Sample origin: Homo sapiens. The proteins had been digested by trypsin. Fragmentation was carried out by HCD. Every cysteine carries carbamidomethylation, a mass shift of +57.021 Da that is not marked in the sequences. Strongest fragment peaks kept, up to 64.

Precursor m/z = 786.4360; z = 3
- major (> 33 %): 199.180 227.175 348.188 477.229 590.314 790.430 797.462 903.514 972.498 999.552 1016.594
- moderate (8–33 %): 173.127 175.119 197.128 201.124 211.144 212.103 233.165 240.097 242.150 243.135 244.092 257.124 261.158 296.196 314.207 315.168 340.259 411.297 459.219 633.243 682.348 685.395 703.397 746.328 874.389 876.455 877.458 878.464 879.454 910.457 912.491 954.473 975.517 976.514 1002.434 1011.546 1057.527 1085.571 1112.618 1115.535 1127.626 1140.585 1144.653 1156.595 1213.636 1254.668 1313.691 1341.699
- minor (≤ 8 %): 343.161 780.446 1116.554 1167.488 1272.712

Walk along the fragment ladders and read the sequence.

The precursor is at m/z 786.4360, its charge is 3+, and its neutral mass is 2356.286 Da.

For the y series, read from the C-terminus and start from water plus a proton (19.018):
y2 261.158: +242.140 = a mass that would fit E + L/I, or K + N
y3 348.188: +87.030 = S
y4 477.229: +129.041 = E
y5 590.314: +113.085 = L/I
y6 703.397: +113.083 = L/I
y7 790.430: +87.033 = S
y8 903.514: +113.084 = L/I
y9 1016.594: +113.080 = L/I
y10 1144.653: +128.059 = Q
y11 1272.712: +128.059 = Q
Remainder from the last y ion to MH+: 1084.58 = an unresolved gap

b ions read from the N-terminal end; the starting point is a proton (1.007):
b2 227.175: +226.168 = maybe L/I + L/I
b3 340.259: +113.084 = L/I
b4 411.297: +71.038 = A
b? 972.498: +561.201 = an unresolved gap
b? 1213.636: +241.138 = a mass that would fit L/I + Q
b? 1341.699: +128.063 = Q

From b 972.498, y 1272.712 and the neutral mass: 113.09 = L/I

Combined: [226.168]LA[561.201]LQQLLSLLES[242.140]. These steps give only the mass of each gap. L is written for L/I.

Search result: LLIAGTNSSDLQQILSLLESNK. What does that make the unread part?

226.168 = LL (calculated 226.168)
561.201 = GTNSSD (calculated 561.203)
242.140 = NK (calculated 242.138)
Total: 2356.285 Da calculated, 2356.286 Da from the precursor.

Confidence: near certain
Assigned peaks: 261.158 = y2, 348.188 = y3, 477.229 = y4, 590.314 = y5, 703.397 = y6, 790.430 = y7, 903.514 = y8, 1016.594 = y9, 1144.653 = y10, 1272.712 = y11, 227.175 = b2, 340.259 = b3, 411.297 = b4, 972.498 = b10, 1213.636 = b12, 1341.699 = b13, 459.219 = y4-18, 1127.626 = y10-17, 199.180 = a2, 173.127 = int(LS-28), 201.124 = int(LS), 242.150 = int(LQ), 243.135 = int(LE), 257.124 = int(QQ), 296.196 = int(ILS-18), 314.207 = int(ILS)